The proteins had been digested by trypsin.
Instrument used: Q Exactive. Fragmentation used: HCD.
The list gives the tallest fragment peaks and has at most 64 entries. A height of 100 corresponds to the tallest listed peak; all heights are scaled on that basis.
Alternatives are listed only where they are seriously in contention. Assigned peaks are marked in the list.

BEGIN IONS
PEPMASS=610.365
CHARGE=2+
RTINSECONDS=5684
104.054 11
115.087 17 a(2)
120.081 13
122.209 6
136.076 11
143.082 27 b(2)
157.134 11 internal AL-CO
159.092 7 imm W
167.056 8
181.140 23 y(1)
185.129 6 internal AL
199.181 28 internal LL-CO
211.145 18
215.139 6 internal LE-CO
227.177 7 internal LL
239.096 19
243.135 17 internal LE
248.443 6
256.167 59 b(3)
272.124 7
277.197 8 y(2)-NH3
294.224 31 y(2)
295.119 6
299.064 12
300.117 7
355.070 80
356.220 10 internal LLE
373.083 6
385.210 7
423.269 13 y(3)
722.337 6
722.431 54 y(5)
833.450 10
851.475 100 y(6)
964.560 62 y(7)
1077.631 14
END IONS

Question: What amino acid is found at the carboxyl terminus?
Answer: R, that is, arginine.

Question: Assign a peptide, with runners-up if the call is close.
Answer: AALLELWELR[Label:13C(6)]
P(correct): 0.99
Not ruled out: none

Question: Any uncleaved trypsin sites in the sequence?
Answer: Zero missed sites.